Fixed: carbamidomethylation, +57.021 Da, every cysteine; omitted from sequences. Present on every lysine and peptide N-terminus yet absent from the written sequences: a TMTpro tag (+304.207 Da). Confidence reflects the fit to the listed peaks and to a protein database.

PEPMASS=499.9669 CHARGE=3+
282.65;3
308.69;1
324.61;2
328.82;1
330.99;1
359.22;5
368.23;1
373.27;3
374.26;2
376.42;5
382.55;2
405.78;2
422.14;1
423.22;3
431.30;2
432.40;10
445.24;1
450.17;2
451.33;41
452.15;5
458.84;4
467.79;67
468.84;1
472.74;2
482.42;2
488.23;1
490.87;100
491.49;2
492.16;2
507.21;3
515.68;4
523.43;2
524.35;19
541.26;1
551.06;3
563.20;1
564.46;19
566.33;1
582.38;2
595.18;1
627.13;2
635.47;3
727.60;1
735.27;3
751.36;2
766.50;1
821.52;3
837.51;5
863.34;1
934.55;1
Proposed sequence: ASQGSQALK (prob. 99%)
Molecular formula: C52[13C]14H114N14[15N]4O20; Bond coverage: 4 of 8; Organism: Homo sapiens; Observed mass: 1496.879 Da; Order taken from the database: A1-S5
Peak identities:
  451.33 y1
  564.46 y2
  282.65 y2(2+)
  635.47 y3
  735.27 b5
  432.40 b6(2+)
  467.79 b7(2+)
  524.35 b8(2+)
  359.22 b5-H2O(2+)
  423.22 b6-H2O(2+)
  458.84 b7-H2O(2+)
  452.15 y1 M+1

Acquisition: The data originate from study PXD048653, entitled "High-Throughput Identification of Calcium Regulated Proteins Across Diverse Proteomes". The material is from Homo sapiens. Conditions of this sample: strain: HEK293T; material: cell lysate, soluble fraction after heating; treatment: thermal gradient 42-62 °C (PISA); fraction: 3. The sample was digested using trypsin. Setup: Orbitrap Eclipse, CID. Fragment tolerance: 0.5 m/z.